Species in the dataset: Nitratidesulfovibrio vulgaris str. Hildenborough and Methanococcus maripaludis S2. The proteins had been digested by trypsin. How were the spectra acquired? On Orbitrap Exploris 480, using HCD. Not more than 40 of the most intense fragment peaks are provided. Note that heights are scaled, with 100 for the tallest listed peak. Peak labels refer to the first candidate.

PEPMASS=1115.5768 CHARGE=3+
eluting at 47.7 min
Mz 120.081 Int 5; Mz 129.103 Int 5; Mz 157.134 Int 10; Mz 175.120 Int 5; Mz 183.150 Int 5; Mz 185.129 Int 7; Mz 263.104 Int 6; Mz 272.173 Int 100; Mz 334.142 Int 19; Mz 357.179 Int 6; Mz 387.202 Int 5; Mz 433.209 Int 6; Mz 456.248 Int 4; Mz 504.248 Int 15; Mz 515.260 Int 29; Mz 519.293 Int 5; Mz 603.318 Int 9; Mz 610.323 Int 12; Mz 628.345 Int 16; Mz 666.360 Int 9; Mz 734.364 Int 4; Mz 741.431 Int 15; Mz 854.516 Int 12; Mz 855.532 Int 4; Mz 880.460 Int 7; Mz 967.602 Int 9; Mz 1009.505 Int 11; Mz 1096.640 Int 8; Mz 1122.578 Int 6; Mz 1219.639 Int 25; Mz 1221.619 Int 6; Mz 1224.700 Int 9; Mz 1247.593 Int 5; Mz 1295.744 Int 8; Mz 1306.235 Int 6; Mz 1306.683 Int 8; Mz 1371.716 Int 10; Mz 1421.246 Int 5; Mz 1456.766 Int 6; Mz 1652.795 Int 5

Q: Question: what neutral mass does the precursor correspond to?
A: M = (m/z − 1.00728) × 3 = 3343.709 Da.

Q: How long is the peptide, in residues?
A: Residues: 33.

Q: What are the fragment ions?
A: 272.173 y2 | 515.260 y5 | 334.142 b3 | 628.345 y6 | 741.431 y7 | 504.248 b5 | 854.516 y8 | 1371.716 y27^2 | 967.602 y9 | 603.318 b6 | 1224.700 y11 | 1295.744 y12 | 1096.640 y10 | 433.209 b4 | 357.179 int. DAVA | 263.104 b2 | 1456.766 y29^2 | 387.202 y3 | 1421.246 y28^2 | 120.081 Imm-F | 175.120 y1 | 1652.795 b16 | 734.364 b7

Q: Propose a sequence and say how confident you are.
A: FDAVAVMTATDVDKTSPAASAAQELLLLGADPR (almost certain)

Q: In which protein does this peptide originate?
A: Pyruvate carboxylase (DVU_1834, Q72B06, Nitratidesulfovibrio vulgaris), residues 29 to 61.